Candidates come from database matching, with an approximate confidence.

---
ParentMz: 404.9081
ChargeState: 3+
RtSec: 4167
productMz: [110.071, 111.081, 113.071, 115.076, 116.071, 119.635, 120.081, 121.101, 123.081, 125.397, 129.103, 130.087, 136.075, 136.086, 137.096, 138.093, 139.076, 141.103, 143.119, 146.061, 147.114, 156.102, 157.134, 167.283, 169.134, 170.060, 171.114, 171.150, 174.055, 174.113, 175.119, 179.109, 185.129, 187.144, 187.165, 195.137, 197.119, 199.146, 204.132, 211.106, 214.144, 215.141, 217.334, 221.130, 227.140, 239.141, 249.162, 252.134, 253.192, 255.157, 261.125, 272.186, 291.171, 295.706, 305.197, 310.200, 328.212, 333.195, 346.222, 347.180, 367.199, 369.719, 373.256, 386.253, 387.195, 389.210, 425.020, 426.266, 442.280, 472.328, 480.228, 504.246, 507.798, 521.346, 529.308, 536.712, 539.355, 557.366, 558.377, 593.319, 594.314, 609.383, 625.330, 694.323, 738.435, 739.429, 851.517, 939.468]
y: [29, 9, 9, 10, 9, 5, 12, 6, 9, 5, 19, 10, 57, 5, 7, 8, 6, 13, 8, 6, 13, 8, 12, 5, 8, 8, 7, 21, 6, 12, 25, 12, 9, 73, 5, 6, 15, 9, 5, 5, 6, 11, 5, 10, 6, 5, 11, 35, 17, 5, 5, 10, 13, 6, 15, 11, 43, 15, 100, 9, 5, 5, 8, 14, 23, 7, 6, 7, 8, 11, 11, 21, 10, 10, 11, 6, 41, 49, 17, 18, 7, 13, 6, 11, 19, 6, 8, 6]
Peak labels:
| m/z | ion |
|---|---|
| 110.071 | imm. H |
| 136.075 | imm. Y |
| 171.150 | a2 |
| 175.119 | y1 |
| 199.146 | b2 |
| 305.197 | y5 2+ |
| 369.719 | y6 2+ |
| 373.256 | y3 |
| 426.266 | y7 2+ |
| 472.328 | y4 |
| 507.798 | y8 2+ |
| 609.383 | y5 |
| 738.435 | y6 |
| 851.517 | y7 |
Call: VVYLEHVVVR (prob. 0.99)
Elemental formula: C57H93N15O14; Calculated monoisotopic mass: 1211.7026 Da; Mass error: -0.1 ppm; Bonds covered: 7 of 9; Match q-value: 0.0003; Protein's organism: Mus musculus; Precursor neutral mass: 1211.702 Da; Order taken from the database: none

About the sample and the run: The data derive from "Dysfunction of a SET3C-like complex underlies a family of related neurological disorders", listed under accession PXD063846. Species sampled: Mus musculus. Conditions of this sample: strain: Flp-In T-REx 293; material: cells; genotype: TBLR1 knockout; treatment: bait: wild-type TBLR1-mCherry. The protein sample was treated with trypsin for digestion. The fragmentation method was HCD.